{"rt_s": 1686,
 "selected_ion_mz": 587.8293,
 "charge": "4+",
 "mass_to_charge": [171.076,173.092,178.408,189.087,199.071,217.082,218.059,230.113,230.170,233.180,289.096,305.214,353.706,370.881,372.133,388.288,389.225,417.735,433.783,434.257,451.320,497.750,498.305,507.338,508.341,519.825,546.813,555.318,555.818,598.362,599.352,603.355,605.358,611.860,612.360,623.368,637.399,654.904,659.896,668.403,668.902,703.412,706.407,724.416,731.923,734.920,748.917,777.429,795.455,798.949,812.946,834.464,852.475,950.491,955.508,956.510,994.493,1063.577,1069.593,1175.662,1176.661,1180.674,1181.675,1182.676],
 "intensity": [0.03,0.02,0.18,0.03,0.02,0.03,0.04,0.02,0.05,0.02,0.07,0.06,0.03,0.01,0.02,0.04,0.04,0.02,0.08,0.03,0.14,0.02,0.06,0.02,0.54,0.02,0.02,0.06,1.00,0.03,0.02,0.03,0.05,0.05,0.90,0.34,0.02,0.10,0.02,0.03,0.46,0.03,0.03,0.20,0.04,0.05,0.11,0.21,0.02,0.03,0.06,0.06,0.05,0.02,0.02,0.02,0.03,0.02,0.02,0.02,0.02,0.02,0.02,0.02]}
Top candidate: (+304.21)-EK(+304.21)EDLLC(+57.02)GATDGK(+304.21)
Confidence: 99%
PTMs: a TMTpro tag on the N-terminus, a TMTpro tag on K2, carbamidomethylation on C7 and a TMTpro tag on K13 | Formula: C82[13C]21H173N19[15N]6O33S | Calculated monoisotopic mass: 2347.2875 Da | Mass error: +0.3 ppm | Share of listed intensity explained: 83% | Protein: Cation-independent mannose-6-phosphate receptor (IGF2R, P11717) | Position in protein: 469-481 | Precursor neutral mass: 2347.288 Da | Stretches of unproven order: none
Annotated peaks: 451.32 (y1), 508.34 (y2), 623.37 (y3), 724.42 (y4), 795.46 (y5), 852.48 (y6), 434.26 (b1), 433.78 (b2^2+), 498.31 (b3^2+), 555.82 (b4^2+), 612.36 (b5^2+), 668.90 (b6^2+), 748.92 (b7^2+), 777.43 (b8^2+), 812.95 (b9^2+), 605.36 (y3-H2O), 706.41 (y4-H2O), 353.71 (y4-H2O^2+), 389.23 (y5-H2O^2+), 834.46 (y6-H2O), 417.74 (y6-H2O^2+), 994.49 (y7-H2O), 497.75 (y7-H2O^2+), 546.81 (b4-H2O^2+), 603.36 (b5-H2O^2+), 659.90 (b6-H2O^2+), 173.09 (internal-AT), 189.09 (internal-TD-CO), 199.07 (internal-TD-H2O), 217.08 (internal-TD), 218.06 (internal-C(+57.02)G), 230.11 (internal-GAT), 289.10 (internal-C(+57.02)GA), 305.21 (cleaved tag)

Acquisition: The material is from Homo sapiens. The study tests whether degrading MDM2 (KTX-049, KT-253) activates p53 more potently than inhibiting it (DS-3032) in Merkel cell carcinoma. In this dataset, virus-positive MCC cell lines MKL-1 and WaGa were treated in triplicate with DMSO, KTX-049 or DS-3032 for 1 or 24 h. Their proteomes were profiled by TMT multiplexing, with each run being one fraction of a cell-line plex. Proteins were cut into peptides with trypsin. Instrument = Orbitrap Fusion Lumos; fragmentation = HCD.